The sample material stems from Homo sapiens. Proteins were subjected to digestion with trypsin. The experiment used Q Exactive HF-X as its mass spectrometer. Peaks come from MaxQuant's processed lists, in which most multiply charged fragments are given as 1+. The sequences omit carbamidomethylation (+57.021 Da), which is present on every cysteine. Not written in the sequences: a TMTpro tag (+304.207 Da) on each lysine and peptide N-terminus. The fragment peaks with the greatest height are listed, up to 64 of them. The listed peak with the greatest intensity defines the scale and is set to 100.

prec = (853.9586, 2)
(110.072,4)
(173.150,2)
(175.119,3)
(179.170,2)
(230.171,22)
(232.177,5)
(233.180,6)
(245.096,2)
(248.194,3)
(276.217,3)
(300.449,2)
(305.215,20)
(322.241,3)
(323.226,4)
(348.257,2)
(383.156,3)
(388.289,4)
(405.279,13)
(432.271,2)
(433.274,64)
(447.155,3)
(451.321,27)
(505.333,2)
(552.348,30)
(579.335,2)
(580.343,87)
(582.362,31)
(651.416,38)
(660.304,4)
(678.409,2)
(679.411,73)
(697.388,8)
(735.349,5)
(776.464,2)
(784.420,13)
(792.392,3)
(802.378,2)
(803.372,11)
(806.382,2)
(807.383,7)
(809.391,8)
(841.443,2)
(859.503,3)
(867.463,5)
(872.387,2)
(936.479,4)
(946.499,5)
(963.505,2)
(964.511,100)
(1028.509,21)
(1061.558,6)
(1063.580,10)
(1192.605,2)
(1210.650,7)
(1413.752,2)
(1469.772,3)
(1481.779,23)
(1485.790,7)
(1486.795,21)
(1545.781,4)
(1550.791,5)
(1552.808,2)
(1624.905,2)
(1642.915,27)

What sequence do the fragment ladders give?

The precursor appears at m/z 853.9586 with charge 2+; its neutral mass is 1705.903 Da.

Reading from the C-terminal end, the y series starts at water plus a proton (19.018):
y1 451.321: +432.303 = K(+304.21)
y2 582.362: +131.041 = M
y3 697.388: +115.026 = D
y4 784.420: +87.032 = S
y6 1028.509: +244.089 = maybe D + E, or M(+15.99) + P; order not shown
End of the y ladder to MH+: 678.40 = a stretch that the mass alone does not identify

b series from the N-terminal end, starting value H+ (1.007):
b1 433.274: +432.267 = Q with the terminal +304.21
b2 580.343: +147.069 = F
b3 679.411: +99.068 = V
b4 776.464: +97.053 = P

Given the precursor mass, the b ion at 776.464 and the y ion at 784.420 break bonds that are 147.03 apart: M(+15.99)

The matched peptide reads QFVPM[+15.9949]SDMK and has a calculated mass of 1705.903 Da.

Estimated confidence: confident, 99%
Fragment annotation: internal PM[+15.9949] 245.096, tag ion 305.215, a1 405.279, b1 433.274, internal PM[+15.9949]SD 447.155, y1 451.321, a2 552.348, b2 580.343, y2 582.362, a3 651.416, b3 679.411, y3 697.388, b4 776.464, y4 784.420, b5-CH4SO 859.503, y5-CH4SO 867.463, y6-CH4SO 964.511, y6 1028.509, b7-CH4SO 1061.558, y7-CH4SO 1063.580, b8-CH4SO 1192.605, y8-CH4SO 1210.650